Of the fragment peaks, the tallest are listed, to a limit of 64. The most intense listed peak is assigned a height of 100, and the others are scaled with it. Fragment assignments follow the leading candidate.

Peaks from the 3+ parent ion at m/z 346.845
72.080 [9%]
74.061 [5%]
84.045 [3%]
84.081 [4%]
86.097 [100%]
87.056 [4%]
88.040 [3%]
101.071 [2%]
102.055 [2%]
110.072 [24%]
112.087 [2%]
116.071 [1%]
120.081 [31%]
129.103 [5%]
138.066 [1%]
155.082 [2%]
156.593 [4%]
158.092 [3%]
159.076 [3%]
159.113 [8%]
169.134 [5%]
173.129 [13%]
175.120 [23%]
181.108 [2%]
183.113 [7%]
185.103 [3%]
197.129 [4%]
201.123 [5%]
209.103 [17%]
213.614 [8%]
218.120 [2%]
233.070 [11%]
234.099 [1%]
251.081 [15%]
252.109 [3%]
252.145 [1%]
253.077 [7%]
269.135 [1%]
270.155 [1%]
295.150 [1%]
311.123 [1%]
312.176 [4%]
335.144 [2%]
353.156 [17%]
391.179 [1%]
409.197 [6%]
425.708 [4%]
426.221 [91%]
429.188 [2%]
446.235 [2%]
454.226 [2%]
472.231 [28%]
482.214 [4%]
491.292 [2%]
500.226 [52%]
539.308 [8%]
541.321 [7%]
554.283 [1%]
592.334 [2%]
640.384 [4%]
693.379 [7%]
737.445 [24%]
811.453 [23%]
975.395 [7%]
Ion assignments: y1 +R at 175.120; y2 +H at 312.176; y2++ at 156.593; y3++ +G at 185.103; y4 +G at 426.221; y4++ at 213.614; y5 +I at 539.308; y5++ at 270.155; b2 +HA at 209.103; b4 +SG at 353.156; b5 +F at 500.226; y1-NH3 at 158.092; y2-NH3 at 295.150; y4-NH3 at 409.197; b4-H2O at 335.144; b5-H2O at 482.214; a2 at 181.108; a5 at 472.231; internal AS at 159.076; internal GGH at 252.109; immonium L/I at 86.097; immonium H at 110.072; immonium R-NH3 at 112.087; immonium F at 120.081
Best match: HASGFIGGHR
ID confidence: very high
Alternative assignments: n/a
Bond coverage: 7 of 9 | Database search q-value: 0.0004 | Protein: MYG1 exonuclease (MYG1, Q9HB07) | Position in protein: 344-353 | Precursor neutral mass: 1037.513 Da

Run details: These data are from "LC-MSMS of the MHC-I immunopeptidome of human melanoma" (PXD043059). Species: Homo sapiens. Conditions of this sample: extract: MHC class I immunoprecipitated peptides. The peptides were not produced by a protease digestion step. The instrument was orbitrap.